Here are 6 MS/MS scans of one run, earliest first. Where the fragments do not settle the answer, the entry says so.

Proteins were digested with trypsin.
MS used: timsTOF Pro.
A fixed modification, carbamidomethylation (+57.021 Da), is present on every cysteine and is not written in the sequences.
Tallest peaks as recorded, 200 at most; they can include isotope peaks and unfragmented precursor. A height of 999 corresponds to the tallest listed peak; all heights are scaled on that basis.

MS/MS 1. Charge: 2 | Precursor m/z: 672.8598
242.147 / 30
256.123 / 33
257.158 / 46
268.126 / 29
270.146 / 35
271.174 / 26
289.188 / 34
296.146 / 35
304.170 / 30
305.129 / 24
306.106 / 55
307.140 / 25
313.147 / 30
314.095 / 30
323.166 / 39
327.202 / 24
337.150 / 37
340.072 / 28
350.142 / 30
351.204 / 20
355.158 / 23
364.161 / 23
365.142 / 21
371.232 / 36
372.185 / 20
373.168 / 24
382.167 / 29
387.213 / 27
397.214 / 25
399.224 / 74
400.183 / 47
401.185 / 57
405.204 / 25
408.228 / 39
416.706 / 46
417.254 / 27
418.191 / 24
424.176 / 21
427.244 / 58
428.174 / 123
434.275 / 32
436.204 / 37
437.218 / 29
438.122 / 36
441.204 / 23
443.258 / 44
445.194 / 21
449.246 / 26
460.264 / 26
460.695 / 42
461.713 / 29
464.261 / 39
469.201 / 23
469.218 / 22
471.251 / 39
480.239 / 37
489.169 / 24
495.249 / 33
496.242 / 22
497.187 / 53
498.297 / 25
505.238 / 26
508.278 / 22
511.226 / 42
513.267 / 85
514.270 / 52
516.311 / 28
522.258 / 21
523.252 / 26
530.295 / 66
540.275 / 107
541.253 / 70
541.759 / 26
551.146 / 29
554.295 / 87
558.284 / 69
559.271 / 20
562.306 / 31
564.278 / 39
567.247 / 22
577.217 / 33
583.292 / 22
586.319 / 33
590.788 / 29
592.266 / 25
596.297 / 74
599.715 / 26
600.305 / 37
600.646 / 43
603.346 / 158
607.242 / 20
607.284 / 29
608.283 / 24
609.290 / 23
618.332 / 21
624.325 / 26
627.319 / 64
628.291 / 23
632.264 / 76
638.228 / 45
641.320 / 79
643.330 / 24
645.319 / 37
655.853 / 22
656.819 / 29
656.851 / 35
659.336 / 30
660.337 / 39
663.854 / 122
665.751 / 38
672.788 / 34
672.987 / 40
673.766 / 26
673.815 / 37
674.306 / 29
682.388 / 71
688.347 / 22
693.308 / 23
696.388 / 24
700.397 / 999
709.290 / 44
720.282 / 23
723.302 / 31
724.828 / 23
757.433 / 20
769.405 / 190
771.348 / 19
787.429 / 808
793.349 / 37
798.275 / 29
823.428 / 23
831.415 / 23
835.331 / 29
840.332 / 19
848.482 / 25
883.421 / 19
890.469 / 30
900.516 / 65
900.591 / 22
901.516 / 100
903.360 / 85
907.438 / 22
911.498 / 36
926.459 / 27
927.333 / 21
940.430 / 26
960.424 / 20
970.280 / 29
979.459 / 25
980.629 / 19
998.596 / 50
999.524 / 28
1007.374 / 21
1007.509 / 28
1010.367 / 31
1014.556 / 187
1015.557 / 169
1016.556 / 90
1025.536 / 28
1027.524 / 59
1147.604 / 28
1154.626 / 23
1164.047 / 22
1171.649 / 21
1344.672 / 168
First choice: SSGVNLSPSQLQK, probability 99%
Modified residues: none | Precursor error: +0.4 ppm | Backbone bonds with an ion: 6 of 12
Peak identities: y6 700.397; y7 787.429; y9 1014.556; y9 M+1 1015.557; y5 603.346; b5-NH3 428.174; parent-H2O^2 663.854; b6-H2O 540.275; y9 M+2 1016.556; internal PSQLQ 554.295; y6-H2O 682.388; b6-NH3 541.253; b6 558.284; a6 530.295; y8 900.516; internal SPSQ 400.183; y2-H2O 257.158; b7 645.319; y3-NH3 371.232; y5-NH3 586.319; b4-H2O 313.147; internal QL 242.147; y4 516.311; b10-NH3 940.430; internal VNL 327.202; b7-NH3 628.291

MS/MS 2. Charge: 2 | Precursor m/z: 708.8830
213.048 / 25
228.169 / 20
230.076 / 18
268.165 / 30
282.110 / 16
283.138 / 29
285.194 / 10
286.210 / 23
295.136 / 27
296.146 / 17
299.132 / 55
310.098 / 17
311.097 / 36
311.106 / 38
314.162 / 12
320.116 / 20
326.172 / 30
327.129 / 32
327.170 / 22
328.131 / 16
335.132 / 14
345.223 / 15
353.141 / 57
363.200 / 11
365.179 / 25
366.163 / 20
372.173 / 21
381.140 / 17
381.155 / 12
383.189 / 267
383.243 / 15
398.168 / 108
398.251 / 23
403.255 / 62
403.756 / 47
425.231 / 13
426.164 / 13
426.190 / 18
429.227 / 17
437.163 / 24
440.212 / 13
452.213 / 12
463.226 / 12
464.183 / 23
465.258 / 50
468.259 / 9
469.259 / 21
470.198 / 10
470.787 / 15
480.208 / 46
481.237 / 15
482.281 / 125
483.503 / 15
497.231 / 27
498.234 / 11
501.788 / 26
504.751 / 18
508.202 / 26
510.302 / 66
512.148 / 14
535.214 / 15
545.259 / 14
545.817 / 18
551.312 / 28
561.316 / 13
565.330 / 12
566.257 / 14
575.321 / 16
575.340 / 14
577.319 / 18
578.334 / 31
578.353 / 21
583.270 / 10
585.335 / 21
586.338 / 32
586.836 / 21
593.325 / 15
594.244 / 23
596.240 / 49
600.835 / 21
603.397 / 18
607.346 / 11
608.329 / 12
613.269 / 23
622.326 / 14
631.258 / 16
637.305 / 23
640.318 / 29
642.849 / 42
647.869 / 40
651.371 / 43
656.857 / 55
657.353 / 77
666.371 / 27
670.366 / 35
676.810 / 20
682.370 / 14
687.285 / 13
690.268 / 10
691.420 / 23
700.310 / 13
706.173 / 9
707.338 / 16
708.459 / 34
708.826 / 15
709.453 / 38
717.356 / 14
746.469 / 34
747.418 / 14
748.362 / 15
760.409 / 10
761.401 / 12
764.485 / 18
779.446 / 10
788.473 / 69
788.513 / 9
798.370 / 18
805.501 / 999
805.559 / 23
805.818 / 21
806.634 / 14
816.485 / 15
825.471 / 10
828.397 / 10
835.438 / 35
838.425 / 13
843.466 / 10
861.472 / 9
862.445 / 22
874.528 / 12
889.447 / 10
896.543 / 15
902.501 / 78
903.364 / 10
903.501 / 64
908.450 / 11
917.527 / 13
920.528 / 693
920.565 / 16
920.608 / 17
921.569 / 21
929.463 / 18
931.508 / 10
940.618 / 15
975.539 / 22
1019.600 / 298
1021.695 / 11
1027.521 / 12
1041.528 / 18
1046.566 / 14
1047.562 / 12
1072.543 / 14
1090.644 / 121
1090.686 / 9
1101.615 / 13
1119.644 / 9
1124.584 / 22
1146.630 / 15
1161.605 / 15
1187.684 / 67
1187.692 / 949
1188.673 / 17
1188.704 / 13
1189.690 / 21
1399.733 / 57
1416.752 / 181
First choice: DNPAVDPIIHGLR, probability 99%
Modified residues: none | Precursor error: -0.5 ppm | Backbone bonds with an ion: 8 of 12
Peak identities: y7 805.501; y11 1187.692; y8 920.528; y9 1019.600; internal PAVD 383.189; parent 1416.752; y4 482.281; y10 1090.644; b4 398.168; y8-H2O 902.501; y7-NH3 788.473; y9^2 510.302; y8-H2O M+1 903.501; y7^2 403.255; a3 299.132; y4-NH3 465.258; y7^2 M+1 403.756; b5-NH3 480.208; y12^2 651.371; y12-NH3^2 642.849; b3 327.129; y5-NH3 578.334; internal DPI 326.172; internal PAV 268.165; internal NPA 283.138; b5 497.231; y9-NH3^2 501.788; b2-NH3 213.048; b6-H2O 594.244; y6-NH3 691.420; y11-H2O^2 585.335; y10^2 545.817; b2 230.076; b3-NH3 310.098; b4-NH3 381.140; b3 M+1 328.131; y3 345.223; internal PAVDPI 593.325; b10 1072.543; y11 M+1 1188.704; b5 M+1 498.234

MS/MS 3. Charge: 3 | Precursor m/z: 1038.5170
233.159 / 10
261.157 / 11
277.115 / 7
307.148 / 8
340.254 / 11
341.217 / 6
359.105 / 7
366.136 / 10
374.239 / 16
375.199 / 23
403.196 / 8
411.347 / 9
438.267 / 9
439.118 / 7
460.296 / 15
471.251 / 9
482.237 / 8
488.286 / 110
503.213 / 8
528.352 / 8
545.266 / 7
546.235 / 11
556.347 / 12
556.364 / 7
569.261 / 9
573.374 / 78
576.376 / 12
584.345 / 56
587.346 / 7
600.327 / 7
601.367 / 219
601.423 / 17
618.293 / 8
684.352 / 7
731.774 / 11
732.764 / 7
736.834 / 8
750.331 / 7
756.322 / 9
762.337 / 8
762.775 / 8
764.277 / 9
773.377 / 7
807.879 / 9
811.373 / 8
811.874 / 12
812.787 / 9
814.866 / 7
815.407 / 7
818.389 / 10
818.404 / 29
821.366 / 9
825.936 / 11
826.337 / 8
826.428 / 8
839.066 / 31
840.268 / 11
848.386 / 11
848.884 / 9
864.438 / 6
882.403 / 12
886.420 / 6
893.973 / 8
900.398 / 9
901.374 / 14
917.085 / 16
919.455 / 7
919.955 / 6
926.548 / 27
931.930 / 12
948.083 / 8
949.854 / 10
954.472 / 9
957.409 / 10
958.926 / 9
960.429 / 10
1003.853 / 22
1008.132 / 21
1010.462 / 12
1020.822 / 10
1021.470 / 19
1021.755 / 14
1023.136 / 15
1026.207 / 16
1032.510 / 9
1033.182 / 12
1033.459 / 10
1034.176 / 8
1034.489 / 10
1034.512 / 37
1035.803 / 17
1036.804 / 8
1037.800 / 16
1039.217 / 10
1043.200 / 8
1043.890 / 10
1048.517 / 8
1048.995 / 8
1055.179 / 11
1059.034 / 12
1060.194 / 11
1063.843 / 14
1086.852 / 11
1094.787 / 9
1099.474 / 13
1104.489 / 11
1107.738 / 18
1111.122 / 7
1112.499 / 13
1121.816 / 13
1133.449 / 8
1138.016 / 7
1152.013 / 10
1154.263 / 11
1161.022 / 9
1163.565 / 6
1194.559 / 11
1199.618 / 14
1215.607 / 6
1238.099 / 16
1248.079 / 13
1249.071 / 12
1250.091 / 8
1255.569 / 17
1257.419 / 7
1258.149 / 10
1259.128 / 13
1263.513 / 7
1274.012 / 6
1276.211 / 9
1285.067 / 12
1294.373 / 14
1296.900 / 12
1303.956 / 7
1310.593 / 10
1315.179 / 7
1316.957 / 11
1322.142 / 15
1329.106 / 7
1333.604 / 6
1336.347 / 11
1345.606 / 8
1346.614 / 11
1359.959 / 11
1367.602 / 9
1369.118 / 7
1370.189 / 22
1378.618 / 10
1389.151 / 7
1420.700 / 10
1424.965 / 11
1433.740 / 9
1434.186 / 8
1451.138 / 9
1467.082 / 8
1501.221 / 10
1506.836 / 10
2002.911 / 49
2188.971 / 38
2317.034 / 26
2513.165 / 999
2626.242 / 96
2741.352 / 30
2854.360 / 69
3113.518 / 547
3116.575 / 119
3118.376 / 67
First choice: IFNLLPVQSVSGYPQGVEDEQECLHVR, probability 90%
Modified residues: only the fixed ones | Precursor error: +0.1 ppm | Backbone bonds with an ion: 9 of 26
Peak identities: y22 2513.165; parent 3113.518; b5 601.367; b4 488.286; y23 2626.242; a5 573.374; b5-NH3 584.345; y17 2002.911; y19 2188.971; y20 2317.034; b3 375.199; y24^2 1370.189; y22-H2O^2 1248.079; y14^2 848.386; b2 261.157; a2 233.159; internal NLLP 438.267; b4-NH3 471.251; y14^2 M+1 848.884; parent-H2O^3 1032.510; y5 684.352; internal NLL 341.217

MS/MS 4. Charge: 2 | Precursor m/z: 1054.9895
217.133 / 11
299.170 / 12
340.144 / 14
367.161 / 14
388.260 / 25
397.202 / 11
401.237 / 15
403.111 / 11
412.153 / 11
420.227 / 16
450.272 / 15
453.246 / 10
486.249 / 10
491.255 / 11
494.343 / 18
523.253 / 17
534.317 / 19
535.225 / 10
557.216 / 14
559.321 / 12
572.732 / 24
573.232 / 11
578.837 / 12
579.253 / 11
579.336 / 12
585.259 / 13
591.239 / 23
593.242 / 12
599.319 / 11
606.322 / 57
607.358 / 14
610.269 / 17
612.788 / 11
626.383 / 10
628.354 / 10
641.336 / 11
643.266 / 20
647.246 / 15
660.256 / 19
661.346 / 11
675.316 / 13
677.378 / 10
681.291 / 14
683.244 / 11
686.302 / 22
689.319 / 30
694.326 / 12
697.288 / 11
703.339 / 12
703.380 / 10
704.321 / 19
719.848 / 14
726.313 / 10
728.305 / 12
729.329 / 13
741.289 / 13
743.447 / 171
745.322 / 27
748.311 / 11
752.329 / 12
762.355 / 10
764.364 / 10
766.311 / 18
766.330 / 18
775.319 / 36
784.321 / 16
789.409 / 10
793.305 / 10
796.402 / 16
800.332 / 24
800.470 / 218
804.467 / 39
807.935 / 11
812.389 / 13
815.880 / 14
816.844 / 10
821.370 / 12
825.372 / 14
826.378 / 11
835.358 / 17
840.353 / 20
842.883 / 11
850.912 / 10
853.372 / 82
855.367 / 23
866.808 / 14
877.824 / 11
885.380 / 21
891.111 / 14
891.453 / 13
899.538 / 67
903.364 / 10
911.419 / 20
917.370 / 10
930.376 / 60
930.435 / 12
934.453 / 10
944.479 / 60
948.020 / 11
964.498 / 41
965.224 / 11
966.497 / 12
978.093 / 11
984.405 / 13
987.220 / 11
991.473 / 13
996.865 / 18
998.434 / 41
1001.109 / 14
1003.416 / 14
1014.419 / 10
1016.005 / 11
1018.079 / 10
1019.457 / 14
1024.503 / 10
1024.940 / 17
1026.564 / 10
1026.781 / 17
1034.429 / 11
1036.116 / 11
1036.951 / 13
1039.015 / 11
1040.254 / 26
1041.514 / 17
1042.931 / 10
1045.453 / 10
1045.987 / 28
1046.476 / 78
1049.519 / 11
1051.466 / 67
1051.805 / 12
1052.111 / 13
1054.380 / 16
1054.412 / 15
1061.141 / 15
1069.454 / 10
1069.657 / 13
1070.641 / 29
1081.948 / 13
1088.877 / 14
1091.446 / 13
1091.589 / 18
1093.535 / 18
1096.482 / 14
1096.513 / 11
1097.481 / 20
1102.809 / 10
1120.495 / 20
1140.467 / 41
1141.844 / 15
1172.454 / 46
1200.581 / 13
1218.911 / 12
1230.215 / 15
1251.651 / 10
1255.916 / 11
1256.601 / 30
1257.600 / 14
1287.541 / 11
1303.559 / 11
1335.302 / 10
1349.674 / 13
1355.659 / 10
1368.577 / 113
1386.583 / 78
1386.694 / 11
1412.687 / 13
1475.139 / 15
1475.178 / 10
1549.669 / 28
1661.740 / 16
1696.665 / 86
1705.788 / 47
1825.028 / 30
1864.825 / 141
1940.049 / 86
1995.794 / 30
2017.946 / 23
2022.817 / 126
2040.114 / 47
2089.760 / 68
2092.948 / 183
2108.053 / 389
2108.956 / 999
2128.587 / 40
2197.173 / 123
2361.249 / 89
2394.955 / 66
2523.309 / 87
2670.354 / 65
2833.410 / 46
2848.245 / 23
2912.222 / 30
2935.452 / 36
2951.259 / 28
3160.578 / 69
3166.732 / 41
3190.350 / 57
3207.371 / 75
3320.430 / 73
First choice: LMYSDSGVYECVVSMAGLK, probability 90%
Modified residues: only the fixed ones | Precursor error: +0.8 ppm | Backbone bonds with an ion: 10 of 18
Peak identities: parent 2108.956; y17 1864.825; b8 853.372; b12-H2O 1386.583; parent-NH3^2 1046.476; y6 606.322; y18^2 998.434; y9 964.498; y8 804.467; y11 1256.601; parent-H2O^2 1045.987; y4 388.260; y10 1093.535; b8-H2O 835.358; y11 M+1 1257.600; y13 1412.687; b6 697.288; a2 217.133; y16-NH3^2 842.883; y12 1355.659

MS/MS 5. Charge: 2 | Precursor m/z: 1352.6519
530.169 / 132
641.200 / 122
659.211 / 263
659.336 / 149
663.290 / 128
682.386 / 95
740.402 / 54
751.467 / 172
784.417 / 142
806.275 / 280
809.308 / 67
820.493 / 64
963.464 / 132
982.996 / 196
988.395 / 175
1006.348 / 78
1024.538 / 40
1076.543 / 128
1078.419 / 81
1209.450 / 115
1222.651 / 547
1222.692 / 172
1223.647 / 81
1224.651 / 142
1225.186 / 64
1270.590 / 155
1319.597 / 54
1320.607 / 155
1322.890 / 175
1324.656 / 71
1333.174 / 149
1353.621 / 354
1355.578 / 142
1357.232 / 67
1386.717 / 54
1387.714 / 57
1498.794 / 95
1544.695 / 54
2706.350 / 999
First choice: [Gln->pyro-Glu]-QESSDEFSLSLLYPTENVFFQLK, probability 90%
Modified residues: cyclisation to pyroglutamate on the N-terminus | Precursor error: -2.3 ppm | Backbone bonds with an ion: 8 of 22
Peak identities: y10 1222.651; b7 806.275; b6 659.211; b9-H2O 988.395; b5 530.169; b6-H2O 641.200; y5 682.386; y12 1498.794; y10 M+1 1223.647; b12 1319.597; y8 1024.538

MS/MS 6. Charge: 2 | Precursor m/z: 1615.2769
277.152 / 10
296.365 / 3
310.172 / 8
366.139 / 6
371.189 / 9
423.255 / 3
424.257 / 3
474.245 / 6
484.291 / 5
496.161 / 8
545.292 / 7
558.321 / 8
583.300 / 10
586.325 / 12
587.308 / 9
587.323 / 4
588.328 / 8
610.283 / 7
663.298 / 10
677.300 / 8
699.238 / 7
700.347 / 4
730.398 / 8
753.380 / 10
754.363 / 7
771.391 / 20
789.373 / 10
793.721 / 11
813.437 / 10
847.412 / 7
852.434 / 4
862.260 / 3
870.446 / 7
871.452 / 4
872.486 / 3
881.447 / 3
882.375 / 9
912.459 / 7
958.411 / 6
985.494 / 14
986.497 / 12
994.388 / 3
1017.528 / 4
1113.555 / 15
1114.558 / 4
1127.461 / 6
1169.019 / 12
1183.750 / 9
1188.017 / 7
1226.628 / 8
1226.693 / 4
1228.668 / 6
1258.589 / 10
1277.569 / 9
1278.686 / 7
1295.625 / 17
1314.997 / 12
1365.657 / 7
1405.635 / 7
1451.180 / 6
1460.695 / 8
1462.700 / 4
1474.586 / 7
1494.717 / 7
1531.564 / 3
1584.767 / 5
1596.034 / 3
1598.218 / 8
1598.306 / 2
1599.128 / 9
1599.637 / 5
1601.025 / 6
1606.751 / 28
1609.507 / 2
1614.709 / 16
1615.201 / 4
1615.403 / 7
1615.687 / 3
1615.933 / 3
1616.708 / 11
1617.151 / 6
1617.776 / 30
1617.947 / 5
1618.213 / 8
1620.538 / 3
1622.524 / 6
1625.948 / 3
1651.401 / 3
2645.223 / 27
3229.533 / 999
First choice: EISGVVDAVFNYGDNM[Oxidation]YIIQGDQVYIYK, probability 60%; anything else, probability 40%
Peak identities: parent 3229.533; parent-NH3^2 1606.751; y22 2645.223; b8 771.391; y9 1113.555; y8 985.494; y4 586.325; y8 M+1 986.497; y6 813.437; b8-H2O 753.380; y10 1226.628; y2 310.172; b9 870.446; b7 700.347; y9 M+1 1114.558; y4 M+1 587.323; b9-H2O 852.434; b9 M+1 871.452; b10 1017.528; y3 423.255